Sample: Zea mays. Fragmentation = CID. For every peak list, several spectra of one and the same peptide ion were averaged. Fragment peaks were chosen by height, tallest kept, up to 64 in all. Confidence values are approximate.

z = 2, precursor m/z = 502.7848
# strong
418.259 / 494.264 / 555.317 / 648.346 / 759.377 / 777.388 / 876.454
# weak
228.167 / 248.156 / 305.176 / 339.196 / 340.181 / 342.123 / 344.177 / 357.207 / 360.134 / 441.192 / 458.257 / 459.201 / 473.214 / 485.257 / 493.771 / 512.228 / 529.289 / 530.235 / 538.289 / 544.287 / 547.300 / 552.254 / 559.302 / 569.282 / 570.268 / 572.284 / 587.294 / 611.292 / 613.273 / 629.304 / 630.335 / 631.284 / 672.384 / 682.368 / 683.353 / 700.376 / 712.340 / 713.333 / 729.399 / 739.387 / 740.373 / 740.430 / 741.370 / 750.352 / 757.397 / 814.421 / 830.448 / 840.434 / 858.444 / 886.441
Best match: KVETELGTK
Estimated confidence: 0.99
Mods: none; Intensity explained: 85%; Order taken from the database: none
Identified fragments: 777.388 y7, 876.454 y8, 494.264 parent-NH3 2+, 648.346 y6, 759.377 y7-H2O, 418.259 y4, 858.444 b8, 305.176 y3, 757.397 b7, 547.300 y5, 587.294 b5, 493.771 parent-H2O 2+, 700.376 b6, 840.434 b8-H2O, 360.134 int ETE, 630.335 y6-H2O, 570.268 b5-NH3, 459.201 int VETE, 672.384 a6, 529.289 y5-H2O, 248.156 y2, 342.123 int ETE-H2O, 740.373 b7-NH3, 830.448 a8, 357.207 b3, 559.302 a5, 458.257 b4, 473.214 int ETEL, 739.387 b7-H2O, 569.282 b5-H2O, 339.196 b3-H2O, 729.399 a7, 340.181 b3-NH3, 682.368 b6-H2O, 683.353 b6-NH3, 228.167 b2, 344.177 int TEL